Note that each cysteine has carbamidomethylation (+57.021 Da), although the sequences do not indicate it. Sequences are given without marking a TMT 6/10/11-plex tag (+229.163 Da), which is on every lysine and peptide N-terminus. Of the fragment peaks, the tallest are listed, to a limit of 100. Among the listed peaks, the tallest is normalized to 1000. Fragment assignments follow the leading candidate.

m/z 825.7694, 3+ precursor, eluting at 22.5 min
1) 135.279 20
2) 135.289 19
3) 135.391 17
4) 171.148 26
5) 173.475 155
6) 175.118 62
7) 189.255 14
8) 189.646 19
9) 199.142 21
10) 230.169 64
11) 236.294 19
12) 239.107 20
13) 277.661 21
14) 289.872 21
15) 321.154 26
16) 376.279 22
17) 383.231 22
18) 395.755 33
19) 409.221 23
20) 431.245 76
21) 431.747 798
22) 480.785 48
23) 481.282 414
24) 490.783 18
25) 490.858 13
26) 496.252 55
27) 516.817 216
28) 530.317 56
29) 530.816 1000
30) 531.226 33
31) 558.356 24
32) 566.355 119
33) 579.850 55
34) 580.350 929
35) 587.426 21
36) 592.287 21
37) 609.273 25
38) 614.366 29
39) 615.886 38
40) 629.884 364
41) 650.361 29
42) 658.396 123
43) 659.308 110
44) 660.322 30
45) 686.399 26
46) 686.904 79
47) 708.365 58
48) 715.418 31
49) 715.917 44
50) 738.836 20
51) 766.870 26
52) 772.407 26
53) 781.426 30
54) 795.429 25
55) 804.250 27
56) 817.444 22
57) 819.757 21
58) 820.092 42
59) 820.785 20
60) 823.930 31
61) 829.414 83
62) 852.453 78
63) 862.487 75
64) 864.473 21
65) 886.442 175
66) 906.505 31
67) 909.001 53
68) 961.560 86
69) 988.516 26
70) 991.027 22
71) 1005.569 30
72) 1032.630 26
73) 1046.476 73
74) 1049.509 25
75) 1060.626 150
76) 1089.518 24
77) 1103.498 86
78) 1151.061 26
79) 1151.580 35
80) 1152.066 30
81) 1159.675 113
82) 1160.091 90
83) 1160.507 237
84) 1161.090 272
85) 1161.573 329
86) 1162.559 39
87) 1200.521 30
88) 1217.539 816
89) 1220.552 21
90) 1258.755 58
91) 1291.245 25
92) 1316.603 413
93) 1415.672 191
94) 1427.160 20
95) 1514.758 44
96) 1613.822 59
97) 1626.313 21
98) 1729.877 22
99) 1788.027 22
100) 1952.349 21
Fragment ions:
- y_1+, 175.118
- y_3+, 409.221
- y_4+, 496.252
- y_5+, 659.308
- y_6+, 772.407
- y_7+, 829.414
- y_8+, 886.442
- y_9+, 1046.476
- y_10+, 1103.498
- y_11+, 1160.507
- y_12+, 1217.539
- y_12++, 609.273
- y_13+, 1316.603
- y_14+, 1415.672
- y_15+, 1514.758
- y_16+, 1613.822
- b_1+, 587.426
- b_3+, 862.487
- b_3++, 431.747
- b_4+, 961.560
- b_4++, 481.282
- b_5+, 1060.626
- b_5++, 530.816
- b_6++, 580.350
- b_7+, 1258.755
- b_7++, 629.884
- b_8++, 658.396
- b_9++, 686.904
- b_10++, 715.418
- b_11++, 795.429
- b_13++, 852.453
- b_14++, 909.001
- y_2-NH3+, 321.154
- y_12-NH3+, 1200.521
- a_5+, 1032.630
- prec-H2O+++, 819.757
- prec-NH3+++, 820.092
- cleaved tag, 230.169
- b_10++ iso1, 715.917
Sequence: KCDVVVVGGGCGGIYSAYR 99%
Formula: C102[13C]8H177N27[15N]2O31S2
Error: +1.9 ppm
Matched intensity: 72%
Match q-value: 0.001
Neutral mass: 2474.286 Da
Order not shown by the fragments: C2-D3, A17-Y18

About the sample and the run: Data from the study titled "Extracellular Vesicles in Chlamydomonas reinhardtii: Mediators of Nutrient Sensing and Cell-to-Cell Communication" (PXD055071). Derived from Chlamydomonas reinhardtii. Experimental condition: material: extracellular vesicles from culture medium. enzyme=trypsin. Instrument used: Orbitrap Fusion. Fragmentation used: HCD.